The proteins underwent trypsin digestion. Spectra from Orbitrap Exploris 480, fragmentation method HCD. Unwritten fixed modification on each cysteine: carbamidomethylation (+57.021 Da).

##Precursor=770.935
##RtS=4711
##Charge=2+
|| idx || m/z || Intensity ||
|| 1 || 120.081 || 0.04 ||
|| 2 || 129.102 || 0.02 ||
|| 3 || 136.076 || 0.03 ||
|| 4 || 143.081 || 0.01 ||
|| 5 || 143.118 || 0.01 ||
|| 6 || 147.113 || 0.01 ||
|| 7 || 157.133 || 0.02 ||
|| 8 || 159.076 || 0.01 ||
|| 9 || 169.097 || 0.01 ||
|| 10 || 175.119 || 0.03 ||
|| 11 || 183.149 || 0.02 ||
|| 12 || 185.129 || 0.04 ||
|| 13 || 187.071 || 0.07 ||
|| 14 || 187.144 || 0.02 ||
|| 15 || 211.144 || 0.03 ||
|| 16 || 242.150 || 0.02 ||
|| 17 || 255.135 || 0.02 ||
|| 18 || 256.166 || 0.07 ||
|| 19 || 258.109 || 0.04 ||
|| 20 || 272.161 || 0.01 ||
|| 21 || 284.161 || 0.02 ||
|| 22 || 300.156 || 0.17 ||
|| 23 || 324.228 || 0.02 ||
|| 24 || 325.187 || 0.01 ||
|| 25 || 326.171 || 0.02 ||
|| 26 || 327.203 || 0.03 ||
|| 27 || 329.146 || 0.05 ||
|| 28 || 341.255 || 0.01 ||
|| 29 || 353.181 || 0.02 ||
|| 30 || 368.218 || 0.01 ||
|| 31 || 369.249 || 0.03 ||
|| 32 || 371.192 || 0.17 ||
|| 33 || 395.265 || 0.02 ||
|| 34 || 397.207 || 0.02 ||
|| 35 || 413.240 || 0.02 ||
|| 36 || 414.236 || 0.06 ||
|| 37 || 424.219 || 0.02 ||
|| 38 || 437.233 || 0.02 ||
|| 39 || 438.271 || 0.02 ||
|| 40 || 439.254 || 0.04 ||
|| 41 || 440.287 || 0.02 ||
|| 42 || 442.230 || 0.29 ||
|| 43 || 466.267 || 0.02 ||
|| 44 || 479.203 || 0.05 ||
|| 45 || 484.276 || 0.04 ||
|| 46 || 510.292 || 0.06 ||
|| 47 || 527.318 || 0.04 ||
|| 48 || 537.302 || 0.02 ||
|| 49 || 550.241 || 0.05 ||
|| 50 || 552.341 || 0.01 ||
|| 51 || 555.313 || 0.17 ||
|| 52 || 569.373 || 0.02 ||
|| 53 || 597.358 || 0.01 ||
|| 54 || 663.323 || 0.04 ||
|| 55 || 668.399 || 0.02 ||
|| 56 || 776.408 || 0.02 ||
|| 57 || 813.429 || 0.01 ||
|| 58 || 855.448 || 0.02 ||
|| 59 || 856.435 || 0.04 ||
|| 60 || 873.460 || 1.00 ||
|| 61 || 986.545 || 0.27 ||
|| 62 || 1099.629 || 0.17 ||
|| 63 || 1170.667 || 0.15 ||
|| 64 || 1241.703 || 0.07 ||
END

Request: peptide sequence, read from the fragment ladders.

The 2+ precursor at m/z 770.935 corresponds to a neutral mass of 1539.855 Da.

From a start of water plus a proton (19.018), the y ions read from the C-terminal end:
y1 175.119: +156.101 = R
y? 479.203: +304.084 = a stretch of undetermined residues
y? 550.241: +71.038 = A
y? 663.323: +113.082 = L/I
y? 776.408: +113.085 = L/I
y? 873.460: +97.052 = P
y? 986.545: +113.085 = L/I
y? 1099.629: +113.084 = L/I
y? 1170.667: +71.038 = A
y? 1241.703: +71.036 = A
From the final y ion to the whole peptide (MH+): 299.16 = tentatively L/I + W, order unknown

The b series is read from the N-terminus and starts from a proton (1.007):
b? 187.071: +186.064 = tentatively W, or A + D, or E + G, order unknown
b? 300.156: +113.085 = L/I
b? 371.192: +71.036 = A
b? 442.230: +71.038 = A
b? 555.313: +113.083 = L/I
b? 668.399: +113.086 = L/I

Combined: {186.064}LAALLPLLA{304.084}R. These steps give only the mass of each gap. L = Leu or Ile.

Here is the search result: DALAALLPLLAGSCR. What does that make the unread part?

186.064 Da is DA, whose residues add up to 186.064.
304.084 Da is GSC[+57.0215], whose residues add up to 304.084.
The peptide's calculated mass is 1539.844 Da.

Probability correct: 0.90
Identified fragments:
143.08 → internal AA
157.13 → internal AL-CO
159.08 → a2
175.12 → y1
183.15 → internal LP-CO
185.13 → internal AL
187.07 → b2
211.14 → internal LP
242.15 → internal LAG
256.17 → internal ALA
272.16 → a3
300.16 → b3
324.23 → internal LLP
327.20 → internal ALAA
353.18 → b4-H2O
369.25 → internal LAAL
371.19 → b4
395.27 → internal ALLP
414.24 → a5
424.22 → b5-H2O
437.23 → y8++
442.23 → b5
479.20 → y4
527.32 → a6
537.30 → b6-H2O
550.24 → y5
555.31 → b6
663.32 → y6
668.40 → b7
776.41 → y7
855.45 → y8-H2O
856.44 → y8-NH3
873.46 → y8
986.55 → y9
1099.63 → y10
1170.67 → y11
1241.70 → y12